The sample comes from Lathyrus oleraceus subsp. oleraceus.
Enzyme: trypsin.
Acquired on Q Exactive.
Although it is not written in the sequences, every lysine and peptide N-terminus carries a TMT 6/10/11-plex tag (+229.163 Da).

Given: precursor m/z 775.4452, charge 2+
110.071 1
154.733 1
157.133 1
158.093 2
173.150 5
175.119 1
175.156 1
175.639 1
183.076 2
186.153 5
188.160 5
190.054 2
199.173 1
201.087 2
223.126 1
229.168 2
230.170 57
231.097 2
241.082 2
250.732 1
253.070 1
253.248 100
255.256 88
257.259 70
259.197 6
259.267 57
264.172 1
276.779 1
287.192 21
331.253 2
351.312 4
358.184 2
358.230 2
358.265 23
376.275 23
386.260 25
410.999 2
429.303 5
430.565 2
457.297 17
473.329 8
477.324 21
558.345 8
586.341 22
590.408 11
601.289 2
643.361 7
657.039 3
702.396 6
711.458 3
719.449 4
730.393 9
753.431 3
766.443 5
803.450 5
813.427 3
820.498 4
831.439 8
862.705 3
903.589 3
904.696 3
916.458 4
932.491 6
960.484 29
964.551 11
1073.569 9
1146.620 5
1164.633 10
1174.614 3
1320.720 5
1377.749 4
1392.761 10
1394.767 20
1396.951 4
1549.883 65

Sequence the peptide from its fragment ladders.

A neutral mass of 1548.876 Da follows from the precursor at m/z 775.4452 with charge 2+.

y series, read from the C-terminus, beginning at water plus a proton (19.018):
y1 376.275: +357.257 = K(+229.16)
y2 477.324: +101.049 = T
y3 590.408: +113.084 = L/I
y4 719.449: +129.041 = E
y5 820.498: +101.049 = T
y7 964.551: +144.053 = maybe G + S; order not shown
y9 1164.633: +200.082 = maybe A + E; order not shown
The last y ion falls 385.25 short of MH+, which corresponds to maybe R, or G + V, after taking off the terminal +229.16; order not shown

In the b series, reading runs from the N-terminus and begins at a proton (1.007):
b1 287.192: +286.185 = G with the terminal +229.16
b2 386.260: +99.068 = V
b3 457.297: +71.037 = A
b4 586.341: +129.044 = E
b5 643.361: +57.020 = G
b6 730.393: +87.032 = S
b7 831.439: +101.046 = T
b8 960.484: +129.045 = E
b9 1073.569: +113.085 = L/I
b10 1174.614: +101.045 = T
From the final b ion to the full peptide (MH+, water subtracted): 357.26 = K(+229.16)

The peptide that matches is GVAEGSTEITK, with a calculated mass of 1548.876 Da. The ladders do not distinguish L from I.

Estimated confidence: very strong, 99%
Identified fragments:
230.170 cleaved tag
259.197 a1
287.192 b1
358.265 a2
376.275 y1
386.260 b2
429.303 a3
457.297 b3
477.324 y2
558.345 a4
586.341 b4
590.408 y3
643.361 b5
702.396 a6
719.449 y4
730.393 b6
766.443 p-H2O^2
803.450 a7
813.427 b7-H2O
820.498 y5
831.439 b7
932.491 a8
960.484 b8
964.551 y7
1073.569 b9
1146.620 y9-H2O
1164.633 y9
1174.614 b10
1549.883 p